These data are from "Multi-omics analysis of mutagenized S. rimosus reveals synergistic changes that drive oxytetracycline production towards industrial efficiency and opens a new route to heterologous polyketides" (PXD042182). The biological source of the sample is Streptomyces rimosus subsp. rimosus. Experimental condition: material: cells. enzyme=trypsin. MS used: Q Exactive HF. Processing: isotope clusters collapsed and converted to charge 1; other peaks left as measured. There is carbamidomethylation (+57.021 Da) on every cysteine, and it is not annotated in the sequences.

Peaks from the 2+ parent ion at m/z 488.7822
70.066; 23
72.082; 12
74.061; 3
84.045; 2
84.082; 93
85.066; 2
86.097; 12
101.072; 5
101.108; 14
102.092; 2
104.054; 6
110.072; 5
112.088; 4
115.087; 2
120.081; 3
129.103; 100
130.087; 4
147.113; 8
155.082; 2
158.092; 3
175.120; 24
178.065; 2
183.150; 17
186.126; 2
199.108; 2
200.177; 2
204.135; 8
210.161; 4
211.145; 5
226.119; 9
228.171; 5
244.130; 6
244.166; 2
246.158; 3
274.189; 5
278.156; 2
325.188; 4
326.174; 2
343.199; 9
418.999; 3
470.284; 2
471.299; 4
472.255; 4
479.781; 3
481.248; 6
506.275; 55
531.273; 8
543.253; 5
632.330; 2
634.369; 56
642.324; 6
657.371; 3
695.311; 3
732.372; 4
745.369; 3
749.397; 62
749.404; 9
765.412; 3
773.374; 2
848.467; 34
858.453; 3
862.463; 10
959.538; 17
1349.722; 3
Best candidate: KVDKPSFR, probability 99%
PTMs: none
Molecular formula: C44H73N13O12
Precursor error: -0.3 ppm
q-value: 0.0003
Protein: Small ribosomal subunit protein uS4 (rpsD, A0ABY3ZAN9)
Protein's organism: Streptomyces rimosus
Residues whose order the peaks leave open: P5-F7
Fragment ions:
  70.066 P immonium
  72.082 V immonium
  84.082 K-NH3 immonium
  101.108 a1
  112.088 R-NH3 immonium
  120.081 F immonium
  158.092 y1-NH3
  175.120 y1
  200.177 a2
  210.161 b2-H2O
  211.145 b2-NH3
  228.171 b2
  244.130 int. DK
  325.188 b3-H2O
  326.174 b3-NH3
  343.199 b3
  471.299 b4
  479.781 parent-H2O++
  506.275 y4
  634.369 y5
  732.372 y6-NH3
  749.397 y6
  848.467 y7